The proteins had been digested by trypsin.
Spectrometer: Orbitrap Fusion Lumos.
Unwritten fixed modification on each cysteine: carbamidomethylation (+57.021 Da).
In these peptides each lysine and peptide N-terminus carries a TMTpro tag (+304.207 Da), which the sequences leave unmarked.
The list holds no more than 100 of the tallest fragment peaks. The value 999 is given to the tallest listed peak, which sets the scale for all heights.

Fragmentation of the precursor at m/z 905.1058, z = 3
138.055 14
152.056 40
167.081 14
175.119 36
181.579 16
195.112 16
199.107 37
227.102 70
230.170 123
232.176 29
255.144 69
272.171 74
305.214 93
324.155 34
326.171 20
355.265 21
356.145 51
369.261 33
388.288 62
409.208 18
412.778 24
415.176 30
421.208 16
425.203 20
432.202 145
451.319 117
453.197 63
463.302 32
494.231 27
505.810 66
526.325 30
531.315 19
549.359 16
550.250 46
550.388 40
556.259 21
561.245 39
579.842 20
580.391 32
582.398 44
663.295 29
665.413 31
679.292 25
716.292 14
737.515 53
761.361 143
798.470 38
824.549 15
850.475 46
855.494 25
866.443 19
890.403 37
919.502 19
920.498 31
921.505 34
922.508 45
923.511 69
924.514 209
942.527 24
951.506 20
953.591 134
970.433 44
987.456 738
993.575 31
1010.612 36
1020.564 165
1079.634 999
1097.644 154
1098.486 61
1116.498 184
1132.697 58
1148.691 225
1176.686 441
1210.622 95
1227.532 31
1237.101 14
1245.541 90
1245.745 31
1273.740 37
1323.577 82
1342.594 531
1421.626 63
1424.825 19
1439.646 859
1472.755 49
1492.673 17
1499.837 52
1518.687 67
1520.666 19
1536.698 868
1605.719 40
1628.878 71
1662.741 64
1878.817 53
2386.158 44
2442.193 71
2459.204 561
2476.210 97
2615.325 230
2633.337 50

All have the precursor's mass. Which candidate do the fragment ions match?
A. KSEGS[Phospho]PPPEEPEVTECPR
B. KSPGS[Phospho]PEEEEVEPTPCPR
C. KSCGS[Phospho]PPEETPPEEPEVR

Answer: A (KSEGS[Phospho]PPPEEPEVTECPR).

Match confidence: secure, 99%
Peaks accounted for: b(5)-H3PO4 (1079.63) | y(13) (1536.70) | y(12) (1439.65) | y(8) (987.46) | y(11) (1342.59) | b(6)-H3PO4 (1176.69) | y(9) (1116.50) | y(3) (432.20) | y(6) (761.36) | b(3) (953.59) | intact tag (305.21) | y(10) (1245.54) | y(2) (272.17) | b(10)-H3PO4 (1628.88) | internal PE (227.10) | y(2)-NH3 (255.14) | y(13)-H2O (1518.69) | b(4)(2+) (505.81) | y(15)-H3PO4 (1662.74) | internal PPEE (453.20) | y(12)-H2O (1421.63) | y(9)-H2O (1098.49) | y(17)-H3PO4 (1878.82) | b(1) (737.52) | b(9)-H3PO4 (1499.84) | internal PEE (356.15) | internal PPPEE (550.25) | y(8)-NH3 (970.43) | y(14)-H3PO4 (1605.72) | y(4) (561.25) | b(7)-H3PO4 (1273.74) | internal PE-CO (199.11) | y(7) (890.40) | b(4) (1010.61) | y(1) (175.12) | internal PPE (324.16) | b(1)(2+) (369.26) | y(10)-H2O (1227.53) | y(3)-NH3 (415.18) | y(8)(2+) (494.23) | internal PPEEPE (679.29) | b(2)(2+) (412.78) | internal PEVTE (556.26) | internal PEV (326.17) | internal PPPE (421.21) | internal PP (195.11) | b(2) (824.55) | internal PEVTEC (716.29)